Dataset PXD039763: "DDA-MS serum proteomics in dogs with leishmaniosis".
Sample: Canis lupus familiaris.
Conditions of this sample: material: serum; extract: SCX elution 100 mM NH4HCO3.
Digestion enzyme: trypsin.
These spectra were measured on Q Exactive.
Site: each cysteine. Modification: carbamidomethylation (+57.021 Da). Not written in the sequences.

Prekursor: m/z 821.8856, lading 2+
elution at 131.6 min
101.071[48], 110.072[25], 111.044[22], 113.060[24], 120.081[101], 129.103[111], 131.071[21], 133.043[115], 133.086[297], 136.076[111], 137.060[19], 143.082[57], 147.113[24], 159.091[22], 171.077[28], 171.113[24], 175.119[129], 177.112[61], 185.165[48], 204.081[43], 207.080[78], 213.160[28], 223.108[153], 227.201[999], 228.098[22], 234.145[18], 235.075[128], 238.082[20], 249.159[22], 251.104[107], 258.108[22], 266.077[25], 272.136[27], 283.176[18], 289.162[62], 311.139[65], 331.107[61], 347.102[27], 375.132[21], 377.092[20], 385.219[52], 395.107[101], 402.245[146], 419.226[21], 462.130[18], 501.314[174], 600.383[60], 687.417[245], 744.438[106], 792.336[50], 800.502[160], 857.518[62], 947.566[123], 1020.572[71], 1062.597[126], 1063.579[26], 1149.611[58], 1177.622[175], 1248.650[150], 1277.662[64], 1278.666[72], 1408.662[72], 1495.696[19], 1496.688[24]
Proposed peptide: M(ox)SCADDFLSVVLNR
Estimated confidence: 0.99
Modifications: oxidation on M1
Chemical formula: C68H111N19O24S2
Mass error: +4.6 ppm
Intensity explained: 42%
Cleavages seen: 12 of 13
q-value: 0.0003
Protein: Albumin (ALB, A0A8C0P0P8)
Protein positions: 513-526
Protein's organism: Canis lupus
Neutral mass: 1641.757 Da
Order not fixed by the main ion series: M1-S2
Marked peaks: 120.081 -> imm(F), 133.043 -> imm(C(cam)), 171.077 -> b2-CH4SO, 175.119 -> y1, 207.080 -> a2, 235.075 -> b2, 272.136 -> y2-NH3, 289.162 -> y2, 331.107 -> b3-CH4SO, 347.102 -> int CAD, 377.092 -> b3-H2O, 385.219 -> y3-NH3, 395.107 -> b3, 402.245 -> y3, 462.130 -> int CADD, 501.314 -> y4, 600.383 -> y5, 687.417 -> y6, 800.502 -> y7, 947.566 -> y8, 1062.597 -> y9, 1177.622 -> y10, 1248.650 -> y11